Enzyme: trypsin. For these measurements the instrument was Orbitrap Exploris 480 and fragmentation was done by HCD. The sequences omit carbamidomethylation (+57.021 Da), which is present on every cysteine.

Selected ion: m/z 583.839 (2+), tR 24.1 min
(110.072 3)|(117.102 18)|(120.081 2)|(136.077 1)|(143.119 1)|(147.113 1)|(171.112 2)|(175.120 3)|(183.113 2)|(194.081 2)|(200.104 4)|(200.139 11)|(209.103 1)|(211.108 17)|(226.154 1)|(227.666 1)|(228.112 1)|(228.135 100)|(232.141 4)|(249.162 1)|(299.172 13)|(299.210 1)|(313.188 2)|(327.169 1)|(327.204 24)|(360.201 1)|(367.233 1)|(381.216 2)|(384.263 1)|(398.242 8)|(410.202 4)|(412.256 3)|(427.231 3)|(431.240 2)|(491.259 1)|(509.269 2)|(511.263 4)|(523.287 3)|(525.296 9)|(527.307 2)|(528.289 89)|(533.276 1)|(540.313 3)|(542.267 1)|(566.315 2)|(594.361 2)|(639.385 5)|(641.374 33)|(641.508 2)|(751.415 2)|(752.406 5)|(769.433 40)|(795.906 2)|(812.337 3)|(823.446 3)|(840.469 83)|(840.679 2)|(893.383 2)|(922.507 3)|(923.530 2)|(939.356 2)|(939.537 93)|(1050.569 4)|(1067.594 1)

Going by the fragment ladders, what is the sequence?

Precursor m/z = 583.839, charge = 2+, neutral mass = 1165.663 Da.

y series, reading in from the C-terminus, initial value water plus a proton (19.018):
y1 175.120: +156.102 = R
y2 232.141: +57.021 = G
y3 360.201: +128.060 = Q
y4 431.240: +71.039 = A
y5 528.289: +97.049 = P
y6 641.374: +113.085 = L/I
y7 769.433: +128.059 = Q
y8 840.469: +71.036 = A
y9 939.537: +99.068 = V
y10 1067.594: +128.057 = Q
Beyond the last y ion, up to the whole peptide (MH+): 99.08 = V

Start at 1.007 (a proton) and follow the b series from the N-terminus:
b2 228.135: +227.128 = a gap that may be A + R, or L/I + N, or Q + V (this step gives no order)
b3 327.204: +99.069 = V
b4 398.242: +71.038 = A
b6 639.385: +241.143 = a gap that may be L/I + Q (this step gives no order)

It matches VQVAQLPAQGR, which is 1165.657 Da by calculation. These steps cannot tell L from I.

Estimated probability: 0.99
Fragment ions:
143.119  int(VA-CO)
171.112  int(VA)
175.120  y1
200.104  int(AQ)
200.139  a2
211.108  b2-NH3
228.135  b2
232.141  y2
299.172  int(QVA)
299.210  a3
313.188  int(AQL)
327.204  b3
360.201  y3
381.216  b4-NH3
398.242  b4
412.256  int(VAQL)
427.231  int(QVAQ)
431.240  y4
509.269  b5-NH3
511.263  y5-NH3
528.289  y5
639.385  b6
641.374  y6
752.406  y7-NH3
769.433  y7
823.446  y8-NH3
840.469  y8
922.507  y9-NH3
939.537  y9
1050.569  y10-NH3
1067.594  y10